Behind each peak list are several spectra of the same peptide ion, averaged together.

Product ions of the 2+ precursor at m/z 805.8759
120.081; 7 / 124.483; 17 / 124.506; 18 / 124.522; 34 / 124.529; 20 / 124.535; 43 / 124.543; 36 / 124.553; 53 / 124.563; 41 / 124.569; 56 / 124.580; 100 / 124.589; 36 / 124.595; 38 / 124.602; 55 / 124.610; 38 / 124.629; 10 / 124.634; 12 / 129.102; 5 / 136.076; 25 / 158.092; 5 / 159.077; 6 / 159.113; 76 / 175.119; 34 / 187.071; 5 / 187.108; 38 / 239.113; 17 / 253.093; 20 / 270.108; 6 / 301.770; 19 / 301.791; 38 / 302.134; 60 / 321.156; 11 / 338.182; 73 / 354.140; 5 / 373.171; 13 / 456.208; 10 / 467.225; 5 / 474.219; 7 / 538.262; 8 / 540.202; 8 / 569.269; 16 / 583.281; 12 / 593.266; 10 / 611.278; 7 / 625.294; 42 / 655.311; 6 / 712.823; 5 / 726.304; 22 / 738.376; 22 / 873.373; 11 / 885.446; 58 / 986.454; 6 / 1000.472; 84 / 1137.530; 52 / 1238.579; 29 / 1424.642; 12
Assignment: SVDATHDFLSAEYR
Confidence: firm, 99%
Modified residues: none
Theoretical neutral mass: 1609.7372 Da
Intensity explained: 55%
Cleavages seen: 12 of 13
Protein: Peptidyl-lysine N-acetyltransferase YjaB (yjaB, P09163)
Position in protein: 23-36
Ions assigned:
- imm. F, 120.081
- imm. Y, 136.076
- y1-NH3, 158.092
- int(SA), 159.077
- a2, 159.113
- y1, 175.119
- int(DA), 187.071
- b2, 187.108
- int(TH), 239.113
- int(HD), 253.093
- b3, 302.134
- y2-NH3, 321.156
- y2, 338.182
- int(THD), 354.140
- b4, 373.171
- b5-H2O, 456.208
- y3, 467.225
- b5, 474.219
- y4, 538.262
- y9²⁺, 569.269
- a6, 583.281
- b6-H2O, 593.266
- b6, 611.278
- y5, 625.294
- y11²⁺, 655.311
- y12²⁺, 712.823
- b7, 726.304
- y6, 738.376
- b8, 873.373
- y7, 885.446
- b9, 986.454
- y8, 1000.472
- y9, 1137.530
- y10, 1238.579
- y12, 1424.642

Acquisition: Sampled organism(s): Escherichia coli. The fragmentation method was HCD.